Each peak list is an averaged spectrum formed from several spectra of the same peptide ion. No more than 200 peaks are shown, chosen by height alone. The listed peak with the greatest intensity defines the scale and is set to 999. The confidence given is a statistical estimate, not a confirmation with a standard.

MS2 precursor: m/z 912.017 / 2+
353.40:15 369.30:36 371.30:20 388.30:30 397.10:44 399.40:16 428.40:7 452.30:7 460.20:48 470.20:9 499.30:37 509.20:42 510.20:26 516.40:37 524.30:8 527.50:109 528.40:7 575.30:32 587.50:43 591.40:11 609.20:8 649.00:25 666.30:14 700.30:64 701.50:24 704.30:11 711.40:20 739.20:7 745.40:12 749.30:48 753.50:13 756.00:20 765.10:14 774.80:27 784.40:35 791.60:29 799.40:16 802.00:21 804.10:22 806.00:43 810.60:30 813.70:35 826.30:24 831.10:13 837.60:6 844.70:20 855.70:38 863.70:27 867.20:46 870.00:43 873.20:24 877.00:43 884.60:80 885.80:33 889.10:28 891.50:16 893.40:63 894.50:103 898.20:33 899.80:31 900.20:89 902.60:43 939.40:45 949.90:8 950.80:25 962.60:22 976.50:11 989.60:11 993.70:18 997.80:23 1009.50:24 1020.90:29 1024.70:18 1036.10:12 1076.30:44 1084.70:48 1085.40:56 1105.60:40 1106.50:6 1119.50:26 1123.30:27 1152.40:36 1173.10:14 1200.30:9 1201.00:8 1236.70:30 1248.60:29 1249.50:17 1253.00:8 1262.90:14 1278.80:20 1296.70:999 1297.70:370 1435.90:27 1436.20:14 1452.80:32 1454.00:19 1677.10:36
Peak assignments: 388.30 y4, 516.40 y5, 587.50 y6, 700.30 y7, 813.70 y8, 884.60 y9, 997.80 y10, 1084.70 y11, 1296.70 y13, 649.00 y13++, 1452.80 y15, 791.60 y16++, 855.70 y17++, 527.50 b5, 826.30 b8, 939.40 b9, 1236.70 b12, 1677.10 b17, 1278.80 y13-H2O, 509.20 b5-H2O, 1105.60 b11-H2O, 711.40 a7, 528.40 b5 iso1, 1106.50 b11-H2O iso1, 1297.70 y13 iso1, 1454.00 y15 iso1
Proposed sequence: LQEGVPDSIALLAQAGIK
Chance of being right: 0.99
Modifications: none; Formula: C81H139N21O26; Matched intensity: 55%; From protein: Phospholipid-transporting ATPase dnf2 (dnf2, Q09891); Taxon: Schizosaccharomyces pombe; Stretches of unproven order: G4-V5, P6-D7, A15-I17

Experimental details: organism=Schizosaccharomyces pombe. Fragmented using CID. Expect fragment mass errors of up to 0.5 m/z.